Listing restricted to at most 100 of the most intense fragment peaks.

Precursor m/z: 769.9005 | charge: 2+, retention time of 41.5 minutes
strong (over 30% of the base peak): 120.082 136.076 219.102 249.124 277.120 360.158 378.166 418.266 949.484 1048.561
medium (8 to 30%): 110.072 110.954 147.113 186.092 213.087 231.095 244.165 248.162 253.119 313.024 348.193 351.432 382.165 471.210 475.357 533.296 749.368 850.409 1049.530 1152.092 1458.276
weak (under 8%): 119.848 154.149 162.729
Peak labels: y1 (147.113), y2 (248.162), y4 (418.266), y5 (533.296), y7 (749.368), y8 (850.409), y9 (949.484), y10 (1048.561), b2 (277.120), b3 (378.166), b3-H2O (360.158), a2 (249.124), F immonium (120.082)
Proposed peptide: FETLVVTSEDGITK - very strong, 99%
PTMs: none
Mass error: -0.7 ppm
Protein's organism: Homo sapiens

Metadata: The sample derives from Homo sapiens. Fragmented using HCD.